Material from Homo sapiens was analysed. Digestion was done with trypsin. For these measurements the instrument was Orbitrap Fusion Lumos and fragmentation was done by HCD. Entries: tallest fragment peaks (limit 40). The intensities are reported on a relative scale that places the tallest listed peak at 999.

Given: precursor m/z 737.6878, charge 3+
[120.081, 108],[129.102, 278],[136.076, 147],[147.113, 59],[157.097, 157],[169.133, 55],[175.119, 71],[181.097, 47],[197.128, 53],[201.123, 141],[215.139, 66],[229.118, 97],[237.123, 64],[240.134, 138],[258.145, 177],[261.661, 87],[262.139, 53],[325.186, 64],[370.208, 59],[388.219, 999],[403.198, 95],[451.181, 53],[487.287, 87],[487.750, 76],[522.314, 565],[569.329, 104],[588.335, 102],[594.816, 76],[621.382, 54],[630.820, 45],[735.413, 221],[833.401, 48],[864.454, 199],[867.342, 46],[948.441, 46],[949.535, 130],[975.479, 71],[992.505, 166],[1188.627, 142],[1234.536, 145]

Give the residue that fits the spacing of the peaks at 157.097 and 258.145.
The interval measures 101.048 and matches threonine (T), residue mass 101.048.

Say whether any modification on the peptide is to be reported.
Yes, the peptide has carbamylation on the N-terminus.

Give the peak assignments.
F immonium = 120.081, a1 = 129.102, Y immonium = 136.076, y1 = 147.113, b1 = 157.097, internal PV-CO = 169.133, internal PV = 197.128, internal TV = 201.123, b2-H2O = 240.134, b2 = 258.145, internal PVQ = 325.186, y4-H2O = 370.208, y4 = 388.219, b3-H2O = 403.198, internal TYGE = 451.181, y5 = 487.287, y9-H2O^2 = 487.750, y6 = 588.335, y11^2 = 594.816, y8 = 864.454, y9-NH3 = 975.479, y9 = 992.505, y11 = 1188.627

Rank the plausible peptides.
[Carbamyl]-ITYGETGGNSPVQEFTVPGSK (85%)

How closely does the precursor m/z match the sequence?
The theoretical m/z is 737.6903, which gives an error of -3.4 ppm.

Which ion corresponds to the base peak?
The ion y4 accounts for m/z 388.219: the last 4 residues (PGSK), charge 1+.